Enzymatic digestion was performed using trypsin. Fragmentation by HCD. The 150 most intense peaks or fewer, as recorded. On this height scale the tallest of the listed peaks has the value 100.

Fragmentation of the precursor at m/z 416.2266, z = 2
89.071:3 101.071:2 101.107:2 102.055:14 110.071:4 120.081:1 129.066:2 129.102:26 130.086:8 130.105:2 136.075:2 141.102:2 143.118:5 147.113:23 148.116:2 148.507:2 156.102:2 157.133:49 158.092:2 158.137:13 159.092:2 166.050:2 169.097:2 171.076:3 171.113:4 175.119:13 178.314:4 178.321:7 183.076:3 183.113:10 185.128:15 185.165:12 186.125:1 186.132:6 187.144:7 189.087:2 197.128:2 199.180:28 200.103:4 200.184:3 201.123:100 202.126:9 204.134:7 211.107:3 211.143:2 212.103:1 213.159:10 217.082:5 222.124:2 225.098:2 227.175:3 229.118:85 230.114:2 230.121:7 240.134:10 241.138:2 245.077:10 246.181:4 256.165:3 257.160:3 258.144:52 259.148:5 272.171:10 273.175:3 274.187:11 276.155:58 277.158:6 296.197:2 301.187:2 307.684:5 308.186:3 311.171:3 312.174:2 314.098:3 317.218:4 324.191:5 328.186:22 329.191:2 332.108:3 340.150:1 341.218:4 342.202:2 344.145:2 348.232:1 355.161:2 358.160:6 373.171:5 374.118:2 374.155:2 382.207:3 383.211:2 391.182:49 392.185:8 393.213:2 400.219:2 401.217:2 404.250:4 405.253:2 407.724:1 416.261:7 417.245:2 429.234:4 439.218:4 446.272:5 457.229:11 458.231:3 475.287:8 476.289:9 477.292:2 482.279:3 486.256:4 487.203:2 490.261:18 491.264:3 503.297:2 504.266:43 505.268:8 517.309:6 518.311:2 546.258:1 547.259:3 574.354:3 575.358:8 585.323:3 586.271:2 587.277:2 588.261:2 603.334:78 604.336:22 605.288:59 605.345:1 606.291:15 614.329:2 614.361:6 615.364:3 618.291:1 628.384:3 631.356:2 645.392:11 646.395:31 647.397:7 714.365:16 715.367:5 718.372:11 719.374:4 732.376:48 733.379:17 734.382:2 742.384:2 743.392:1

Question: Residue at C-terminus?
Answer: Lysine, i.e. K.

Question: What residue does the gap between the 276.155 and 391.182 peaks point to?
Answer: Gap 115.027: aspartate (D), residue mass 115.027.

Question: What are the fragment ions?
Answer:
* 147.113 = y1 +K
* 276.155 = y2 +E
* 391.182 = y3 +D
* 504.266 = y4 +L
* 603.334 = y5 +V
* 732.376 = y6 +E
* 229.118 = b2 +VE
* 328.186 = b3 +V
* 129.102 = y1-H2O
* 130.086 = y1-NH3
* 258.144 = y2-H2O
* 373.171 = y3-H2O
* 374.155 = y3-NH3
* 486.256 = y4-H2O
* 585.323 = y5-H2O
* 714.365 = y6-H2O
* 211.107 = b2-H2O
* 201.123 = a2
* 185.165 = internal-VL-CO
* 213.159 = internal-VL
* 217.082 = internal-DE-CO
* 245.077 = internal-DE
* 324.191 = internal-EVL-H2O
* 340.150 = internal-LDE-H2O
* 342.202 = internal-EVL
* 358.160 = internal-LDE
* 457.229 = internal-EVLD
* 101.107 = imm. K
* 102.055 = imm. E
* 130.105 = y1-H2O 13C
* 148.116 = y1 13C
* 202.126 = a2 13C
* 230.121 = b2 13C
* 259.148 = y2-H2O 13C
* 277.158 = y2 13C
* 329.191 = b3 13C
* 392.185 = y3 13C
* 458.231 = internal-EVLD 13C
* 505.268 = y4 13C
* 604.336 = y5 13C
* 605.345 = y5 13C2
* 715.367 = y6-H2O 13C
* 733.379 = y6 13C
* 734.382 = y6 13C2

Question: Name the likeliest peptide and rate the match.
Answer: VEVLDEK
Confidence: 99%

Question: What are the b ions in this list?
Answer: b2 and b3.

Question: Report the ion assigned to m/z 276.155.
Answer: That peak, m/z 276.155, is y2: the last 2 residues (EK), charge 1+.

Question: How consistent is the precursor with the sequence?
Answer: The mass error is +0.1 ppm, as the calculated m/z is 416.2266.

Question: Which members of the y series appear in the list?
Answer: y1, y2, y3, y4, y5 and y6.